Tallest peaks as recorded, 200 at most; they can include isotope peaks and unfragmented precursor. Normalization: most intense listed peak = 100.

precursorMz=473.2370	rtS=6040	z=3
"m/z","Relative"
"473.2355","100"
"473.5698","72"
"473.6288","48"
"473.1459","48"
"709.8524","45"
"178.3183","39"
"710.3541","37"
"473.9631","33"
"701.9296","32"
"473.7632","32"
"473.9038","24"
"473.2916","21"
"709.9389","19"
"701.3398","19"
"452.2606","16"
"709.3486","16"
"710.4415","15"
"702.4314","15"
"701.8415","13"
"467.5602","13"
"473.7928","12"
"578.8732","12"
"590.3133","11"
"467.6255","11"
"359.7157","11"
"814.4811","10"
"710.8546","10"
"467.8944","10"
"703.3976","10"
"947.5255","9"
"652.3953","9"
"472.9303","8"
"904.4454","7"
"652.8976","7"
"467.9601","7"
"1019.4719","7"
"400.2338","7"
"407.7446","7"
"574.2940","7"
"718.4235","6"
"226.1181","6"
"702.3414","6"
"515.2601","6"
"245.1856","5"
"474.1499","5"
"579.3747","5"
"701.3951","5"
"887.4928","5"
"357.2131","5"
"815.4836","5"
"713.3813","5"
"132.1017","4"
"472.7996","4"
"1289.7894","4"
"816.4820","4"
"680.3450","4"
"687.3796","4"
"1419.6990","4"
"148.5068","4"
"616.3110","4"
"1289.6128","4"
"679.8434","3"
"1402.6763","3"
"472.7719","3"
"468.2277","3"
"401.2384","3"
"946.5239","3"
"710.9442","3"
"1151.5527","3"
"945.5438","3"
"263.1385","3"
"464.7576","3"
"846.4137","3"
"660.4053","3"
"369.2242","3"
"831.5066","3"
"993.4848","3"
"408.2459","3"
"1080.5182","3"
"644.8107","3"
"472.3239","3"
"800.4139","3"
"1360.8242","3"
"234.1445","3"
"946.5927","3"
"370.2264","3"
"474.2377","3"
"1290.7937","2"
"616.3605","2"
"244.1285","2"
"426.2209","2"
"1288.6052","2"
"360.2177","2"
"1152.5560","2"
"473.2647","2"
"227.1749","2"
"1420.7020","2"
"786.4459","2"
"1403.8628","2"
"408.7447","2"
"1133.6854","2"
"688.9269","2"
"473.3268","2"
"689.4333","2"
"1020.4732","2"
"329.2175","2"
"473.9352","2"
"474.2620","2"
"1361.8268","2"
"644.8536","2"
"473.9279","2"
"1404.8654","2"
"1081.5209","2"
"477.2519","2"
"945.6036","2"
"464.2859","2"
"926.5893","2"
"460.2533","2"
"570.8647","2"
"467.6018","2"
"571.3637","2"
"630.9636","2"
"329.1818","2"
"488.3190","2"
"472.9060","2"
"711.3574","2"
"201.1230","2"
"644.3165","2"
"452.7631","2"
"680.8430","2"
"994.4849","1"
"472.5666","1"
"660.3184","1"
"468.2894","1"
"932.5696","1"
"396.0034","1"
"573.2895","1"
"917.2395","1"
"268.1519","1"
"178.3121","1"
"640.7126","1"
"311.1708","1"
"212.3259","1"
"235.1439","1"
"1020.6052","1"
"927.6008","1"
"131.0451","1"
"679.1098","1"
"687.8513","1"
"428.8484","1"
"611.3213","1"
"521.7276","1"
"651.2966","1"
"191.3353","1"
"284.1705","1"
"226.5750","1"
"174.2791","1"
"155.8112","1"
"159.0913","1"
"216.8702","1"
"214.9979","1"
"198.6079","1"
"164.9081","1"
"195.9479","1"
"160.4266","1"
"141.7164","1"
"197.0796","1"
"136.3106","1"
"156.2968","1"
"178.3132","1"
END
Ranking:
1. WPVDLMSFSAHK (confidence 99%)
Mods: none; Calculated monoisotopic mass: 1416.6860 Da; Precursor mass error: +2.2 ppm; Share of listed intensity explained: 19%; Cleavages seen: 10 of 11; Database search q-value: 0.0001; Precursor neutral mass: 1416.689 Da
Peaks accounted for: imm(W) (159.0913) | z2 (268.1519) | y2 (284.1705) | c3 (400.2338) | c3 isotope (401.2384) | z4 (426.2209) | prec-NH3 3+ (467.5602) | prec-NH3 3+ isotope (467.8944) | prec-NH3 3+ 2nd isotope (468.2277) | prec 3+ (473.2355) | c4 (515.2601) | z5 (573.2895) | z5+H (574.2940) | b5 (611.3213) | y11 2+ (616.3110) | c11 2+ (644.8107) | z6 (660.3184) | prec 2+ (709.3486) | c7 (846.4137) | z8 (904.4454) | c8 (993.4848) | c8 isotope (994.4849) | z9 (1019.4719) | z9+H (1020.4732) | c9 (1080.5182) | c9 isotope (1081.5209) | c10 (1151.5527) | c10 isotope (1152.5560) | c11 (1288.6052)

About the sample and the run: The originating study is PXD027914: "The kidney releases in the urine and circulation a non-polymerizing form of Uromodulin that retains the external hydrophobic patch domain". Digested with trypsin. For these spectra the fragmentation method was EThcD.